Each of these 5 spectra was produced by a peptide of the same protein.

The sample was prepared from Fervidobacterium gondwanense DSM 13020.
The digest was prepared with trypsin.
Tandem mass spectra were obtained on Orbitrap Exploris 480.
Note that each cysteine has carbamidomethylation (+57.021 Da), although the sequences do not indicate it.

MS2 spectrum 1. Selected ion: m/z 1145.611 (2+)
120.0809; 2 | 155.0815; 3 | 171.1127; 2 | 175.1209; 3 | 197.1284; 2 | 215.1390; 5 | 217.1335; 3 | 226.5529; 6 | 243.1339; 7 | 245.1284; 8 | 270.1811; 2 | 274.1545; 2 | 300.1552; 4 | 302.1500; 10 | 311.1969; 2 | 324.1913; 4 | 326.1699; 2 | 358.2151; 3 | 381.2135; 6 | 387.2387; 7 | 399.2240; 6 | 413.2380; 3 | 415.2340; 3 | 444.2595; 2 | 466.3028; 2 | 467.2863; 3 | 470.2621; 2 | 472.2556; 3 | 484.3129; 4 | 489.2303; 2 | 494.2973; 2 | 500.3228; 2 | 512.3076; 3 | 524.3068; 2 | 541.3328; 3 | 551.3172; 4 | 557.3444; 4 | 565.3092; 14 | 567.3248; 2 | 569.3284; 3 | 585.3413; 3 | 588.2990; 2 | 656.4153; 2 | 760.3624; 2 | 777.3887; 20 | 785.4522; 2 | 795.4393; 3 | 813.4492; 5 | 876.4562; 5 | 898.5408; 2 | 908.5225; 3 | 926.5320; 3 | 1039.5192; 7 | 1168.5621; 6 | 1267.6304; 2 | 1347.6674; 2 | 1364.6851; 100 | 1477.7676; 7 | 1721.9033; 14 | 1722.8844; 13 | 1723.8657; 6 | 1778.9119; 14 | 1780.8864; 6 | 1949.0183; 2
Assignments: y1 175.1209, y4 565.3092, y6 777.3887, y7 876.4562, y8 1039.5192, y9 1168.5621, y10 1267.6304, y11 1364.6851, y12 1477.7676, y14 1721.9033, y15 1778.9119, y17 1949.0183, b2 243.1339, b4 399.2240, b5 512.3076, b6 569.3284, b8 813.4492, b9 926.5320, y6-NH3 760.3624, y11-NH3 1347.6674, b3-H2O 324.1913, b4-H2O 381.2135, b5-H2O 494.2973, b6-H2O 551.3172, b8-H2O 795.4393, b9-H2O 908.5225, a2 215.1390, a5 484.3129, a6 541.3328, a8 785.4522, a9 898.5408, int GP 155.0815, int GL 171.1127, int PV 197.1284, int PF-CO 217.1335, int PF 245.1284, int LVG 270.1811, int GPF 302.1500, int PVE 326.1699, int PFI 358.2151, int LGPF 415.2340, int PVEY 489.2303, int PVEYV 588.2990, immonium F 120.0809
Candidate sequences:
  ELVGLGPFIPVEYVPDQYVR [near certain, 99%]

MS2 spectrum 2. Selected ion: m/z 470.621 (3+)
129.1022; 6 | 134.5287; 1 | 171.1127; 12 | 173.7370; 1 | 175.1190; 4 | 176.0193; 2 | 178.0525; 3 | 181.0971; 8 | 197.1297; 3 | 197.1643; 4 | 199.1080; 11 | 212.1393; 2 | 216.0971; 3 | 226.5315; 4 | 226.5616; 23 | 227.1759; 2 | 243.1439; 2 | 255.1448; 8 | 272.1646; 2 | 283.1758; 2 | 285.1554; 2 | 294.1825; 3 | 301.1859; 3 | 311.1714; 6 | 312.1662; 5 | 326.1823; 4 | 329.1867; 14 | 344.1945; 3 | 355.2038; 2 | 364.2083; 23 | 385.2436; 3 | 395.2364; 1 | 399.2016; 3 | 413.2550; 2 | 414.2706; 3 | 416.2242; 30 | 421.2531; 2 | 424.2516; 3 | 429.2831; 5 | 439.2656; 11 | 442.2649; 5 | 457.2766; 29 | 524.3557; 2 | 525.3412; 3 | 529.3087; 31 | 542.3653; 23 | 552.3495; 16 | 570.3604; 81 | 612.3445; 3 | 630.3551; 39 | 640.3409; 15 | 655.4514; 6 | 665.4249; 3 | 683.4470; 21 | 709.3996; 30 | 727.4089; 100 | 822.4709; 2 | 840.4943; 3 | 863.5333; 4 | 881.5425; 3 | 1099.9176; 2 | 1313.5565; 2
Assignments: y1 175.1190, y4 416.2242, y5 529.3087, y6 630.3551, y7 727.4089, y7++ 364.2083, y8 840.4943, b3 243.1439, b4 344.1945, b5 457.2766, b6 570.3604, b7 683.4470, b9 881.5425, y2-NH3 255.1448, y3-NH3 312.1662, y4-NH3 399.2016, y6-H2O 612.3445, y7-H2O 709.3996, y7-H2O++ 355.2038, b4-H2O 326.1823, b5-H2O 439.2656, b6-H2O 552.3495, b9-H2O 863.5333, a5 429.2831, a6 542.3653, a7 655.4514, int PT-CO 171.1127, int PT-H2O 181.0971, int PT 199.1080, int GGT 216.0971, int LI 227.1759, int GTLI 385.2436
Candidate sequences:
  KGGTLIIPTLSGPR [near certain, 99%]

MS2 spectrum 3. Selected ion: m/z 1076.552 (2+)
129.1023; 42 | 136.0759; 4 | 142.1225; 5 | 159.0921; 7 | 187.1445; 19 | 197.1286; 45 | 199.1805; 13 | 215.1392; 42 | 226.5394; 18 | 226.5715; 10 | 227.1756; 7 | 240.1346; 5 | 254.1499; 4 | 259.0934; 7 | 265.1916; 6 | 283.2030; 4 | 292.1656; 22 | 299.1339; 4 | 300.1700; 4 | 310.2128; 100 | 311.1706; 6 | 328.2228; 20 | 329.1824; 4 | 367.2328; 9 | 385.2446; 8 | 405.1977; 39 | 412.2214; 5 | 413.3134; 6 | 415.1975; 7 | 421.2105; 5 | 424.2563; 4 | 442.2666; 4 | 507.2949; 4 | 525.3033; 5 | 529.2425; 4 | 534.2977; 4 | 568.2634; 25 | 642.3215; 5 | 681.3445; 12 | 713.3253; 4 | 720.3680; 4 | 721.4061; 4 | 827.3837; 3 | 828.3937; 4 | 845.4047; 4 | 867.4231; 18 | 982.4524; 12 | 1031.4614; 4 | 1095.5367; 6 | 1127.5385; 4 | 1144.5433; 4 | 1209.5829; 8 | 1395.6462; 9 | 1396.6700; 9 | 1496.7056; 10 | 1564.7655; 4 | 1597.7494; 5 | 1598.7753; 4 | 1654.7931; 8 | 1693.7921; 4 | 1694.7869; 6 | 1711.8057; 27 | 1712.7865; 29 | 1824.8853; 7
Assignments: y3 405.1977, y4 568.2634, y5 681.3445, y6 867.4231, y7 982.4524, y8 1095.5367, y9 1209.5829, y10 1395.6462, y11 1496.7056, y12 1597.7494, y13 1654.7931, y14 1711.8057, y15 1824.8853, b2 215.1392, b3 328.2228, y2-H2O 259.0934, y14-H2O 1693.7921, y14-NH3 1694.7869, b2-H2O 197.1286, b3-H2O 310.2128, a2 187.1445, int LL-CO 199.1805, int LL 227.1756, int YK 292.1656, int WL 300.1700, int LGGT 329.1824, int TLLG 385.2446, int LDW 415.1975, int YKE 421.2105, int WNLD 529.2425, immonium Y 136.0759, immonium W 159.0921
Candidate sequences:
  ITLLGGTTWNLDWLYKEE [near certain, 99%]

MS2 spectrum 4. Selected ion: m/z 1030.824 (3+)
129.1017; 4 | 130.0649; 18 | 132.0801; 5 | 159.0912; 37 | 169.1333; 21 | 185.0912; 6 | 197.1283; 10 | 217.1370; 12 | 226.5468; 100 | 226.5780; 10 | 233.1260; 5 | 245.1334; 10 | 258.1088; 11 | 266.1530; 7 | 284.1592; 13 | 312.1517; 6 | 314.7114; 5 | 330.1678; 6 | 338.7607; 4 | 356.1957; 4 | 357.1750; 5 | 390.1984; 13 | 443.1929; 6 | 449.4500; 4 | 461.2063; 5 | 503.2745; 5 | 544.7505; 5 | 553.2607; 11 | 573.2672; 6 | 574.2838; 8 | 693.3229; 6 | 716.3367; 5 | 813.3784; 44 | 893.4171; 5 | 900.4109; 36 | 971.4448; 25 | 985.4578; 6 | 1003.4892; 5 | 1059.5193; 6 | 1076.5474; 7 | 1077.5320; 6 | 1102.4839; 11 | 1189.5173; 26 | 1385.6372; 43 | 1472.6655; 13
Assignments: y3 390.1984, y4 553.2607, y6 813.3784, y7 900.4109, y8 971.4448, y9 1102.4839, y10 1189.5173, y12 1385.6372, y12++ 693.3229, y13 1472.6655, b2 245.1334, b4 461.2063, b5 574.2838, b10 1076.5474, y1-H2O 129.1017, b4-H2O 443.1929, b10-NH3 1059.5193, a2 217.1370, int PV-CO 169.1333, int SP 185.0912, int PV 197.1283, int EQ 258.1088, int SPV 284.1592, int IDT 330.1678, int VEQ 357.1750, int PVSMAS 573.2672, immonium W 159.0912
Candidate sequences:
  MIDTLFNGLAVEQWSPVSMASPYYNEK [near certain, 99%]

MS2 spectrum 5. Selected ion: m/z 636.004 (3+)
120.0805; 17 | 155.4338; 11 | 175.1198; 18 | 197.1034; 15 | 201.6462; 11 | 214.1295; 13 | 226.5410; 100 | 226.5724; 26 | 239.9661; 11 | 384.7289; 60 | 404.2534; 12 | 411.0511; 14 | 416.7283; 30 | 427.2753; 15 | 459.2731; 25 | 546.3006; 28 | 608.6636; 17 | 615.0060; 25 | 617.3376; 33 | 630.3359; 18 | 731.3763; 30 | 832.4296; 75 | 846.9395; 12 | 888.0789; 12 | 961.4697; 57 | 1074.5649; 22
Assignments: y1 175.1198, y5 546.3006, y6 617.3376, y7 731.3763, y8 832.4296, y9 961.4697, y15++ 846.9395, b2 214.1295, b7++ 416.7283, b9 1074.5649, b2-NH3 197.1034, p-NH3+++ 630.3359, immonium F 120.0805
Candidate sequences:
  GRPVKFM[Oxidation]IETNAGNTVR [near certain, 99%]

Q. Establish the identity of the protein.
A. Peptide/nickel transport system substrate-binding protein (SAMN02745226_00411, A0A1M7S0N2).

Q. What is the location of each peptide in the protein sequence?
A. KGGTLIIPTLSGPR (30-43), ELVGLGPFIPVEYVPDQYVR (208-227), MIDTLFNGLAVEQWSPVSMASPYYNEK (339-365), GRPVKFMIETNAGNTVR (399-415), ITLLGGTTWNLDWLYKEE (560-577).

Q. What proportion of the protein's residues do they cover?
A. The covered part amounts to 96 of 577 residues (17%).